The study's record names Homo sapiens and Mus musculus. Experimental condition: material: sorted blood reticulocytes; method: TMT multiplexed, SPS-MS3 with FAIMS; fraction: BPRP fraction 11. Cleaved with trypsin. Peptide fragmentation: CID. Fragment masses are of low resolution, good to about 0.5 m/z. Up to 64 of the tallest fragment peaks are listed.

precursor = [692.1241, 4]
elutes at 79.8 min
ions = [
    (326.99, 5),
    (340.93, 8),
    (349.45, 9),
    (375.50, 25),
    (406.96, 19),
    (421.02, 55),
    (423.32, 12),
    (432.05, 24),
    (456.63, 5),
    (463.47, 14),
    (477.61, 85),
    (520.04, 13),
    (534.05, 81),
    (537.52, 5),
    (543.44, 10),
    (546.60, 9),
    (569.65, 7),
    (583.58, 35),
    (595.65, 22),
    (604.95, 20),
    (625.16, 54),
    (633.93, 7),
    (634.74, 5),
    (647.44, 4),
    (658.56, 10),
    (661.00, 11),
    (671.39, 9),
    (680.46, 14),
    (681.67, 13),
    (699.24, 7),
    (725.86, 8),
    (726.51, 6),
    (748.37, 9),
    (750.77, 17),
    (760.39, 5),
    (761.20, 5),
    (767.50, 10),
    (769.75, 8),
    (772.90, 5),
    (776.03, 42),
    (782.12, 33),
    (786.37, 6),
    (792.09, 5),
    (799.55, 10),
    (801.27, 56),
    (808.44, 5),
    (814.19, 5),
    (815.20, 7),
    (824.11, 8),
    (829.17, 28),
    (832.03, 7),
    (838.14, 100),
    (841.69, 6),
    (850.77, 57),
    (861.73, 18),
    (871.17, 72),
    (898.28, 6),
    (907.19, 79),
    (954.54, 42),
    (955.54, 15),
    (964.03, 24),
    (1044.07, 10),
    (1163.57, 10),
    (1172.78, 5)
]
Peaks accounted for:
y4	423.32
y6 +FT	671.39
y7 +D	786.37
y9 +PA	954.54
y10^2 +H	546.60
y12^2 +SH	658.56
y14^2 +LA	750.77
y15^2 +T	801.27
y16^2 +V	850.77
y17^2 +L	907.19
b3 +[TMT6plex]-LLS	543.44
b4 +H	680.46
b4^2	340.93
b5^2 +C[Carbamidomethyl]	421.02
b7^2 +LL	534.05
b8^2 +V	583.58
b9^2 +T	633.93
b11^2 +LA	725.86
b12^2 +S	769.75
b13^2 +H	838.14
b16^3 +HPA	661.00
b18^3 +DF	748.37
b19^3 +T	782.12
b22^3 +PAV	871.17
y15-H2O^2	792.09
b13-H2O^2	829.17
b6^2 or y9^2	477.61
b14^3 or y17^3	604.95
y9+i	955.54
Hits:
1. [TMT6plex]-LLSHC[Carbamidomethyl]LLVTLASHHPADFTPAVH [99%]
Calculated monoisotopic mass: 2764.4686 Da
Error: -0.5 ppm
Intensity explained: 68%
Cleavages seen: 16 of 22
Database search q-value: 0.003
Peptide ends: one end was not made by the enzyme